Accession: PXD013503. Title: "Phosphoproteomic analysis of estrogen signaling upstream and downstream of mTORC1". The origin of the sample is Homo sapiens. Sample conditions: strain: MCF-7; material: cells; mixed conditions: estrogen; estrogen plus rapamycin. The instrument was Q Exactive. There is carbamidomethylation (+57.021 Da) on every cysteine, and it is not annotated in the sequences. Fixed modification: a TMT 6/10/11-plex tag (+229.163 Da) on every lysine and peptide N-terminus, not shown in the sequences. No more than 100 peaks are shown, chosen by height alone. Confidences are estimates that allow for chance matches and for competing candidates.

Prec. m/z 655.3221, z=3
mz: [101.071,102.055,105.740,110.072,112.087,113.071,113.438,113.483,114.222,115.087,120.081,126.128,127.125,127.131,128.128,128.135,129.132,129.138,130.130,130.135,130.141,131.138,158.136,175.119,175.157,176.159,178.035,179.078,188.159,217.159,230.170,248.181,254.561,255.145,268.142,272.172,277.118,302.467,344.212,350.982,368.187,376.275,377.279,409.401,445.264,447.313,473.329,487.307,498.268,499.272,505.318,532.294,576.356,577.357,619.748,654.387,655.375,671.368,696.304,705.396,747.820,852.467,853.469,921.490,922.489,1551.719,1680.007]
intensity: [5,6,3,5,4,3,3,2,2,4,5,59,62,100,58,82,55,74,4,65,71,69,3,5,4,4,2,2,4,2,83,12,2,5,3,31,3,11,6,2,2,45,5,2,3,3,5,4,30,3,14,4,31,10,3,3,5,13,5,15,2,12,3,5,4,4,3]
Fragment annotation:
376.28 y1 +K
505.32 y2 +E
576.36 y3 +A
705.40 y4 +E
852.47 y5 +F
344.21 b1 +N
445.26 b2 +T
532.29 b3 +S
487.31 y2-H2O
921.49 y6-H3PO4
671.37 b4-NH3
101.07 imm Q
102.06 imm E
112.09 imm R-NH3
120.08 imm F
230.17 cleaved tag
126.13 reporter ion
127.13 reporter ion
127.13 reporter ion
128.13 reporter ion
128.14 reporter ion
129.13 reporter ion
129.14 reporter ion
130.13 reporter ion
130.14 reporter ion
130.14 reporter ion
131.14 reporter ion
377.28 y1 13C
577.36 y3 13C
853.47 y5 13C
922.49 y6-H3PO4 13C
Leading candidate: NTSRQES(+79.97)FEAEK (0.99)
Formula: C74[13C]8H133N20[15N]2O31P
Theoretical neutral mass: 1962.9454 Da
Bond coverage: 8 of 11
Taxon: Homo sapiens
Neutral mass: 1962.944 Da
Order not shown by the fragments: R4-S7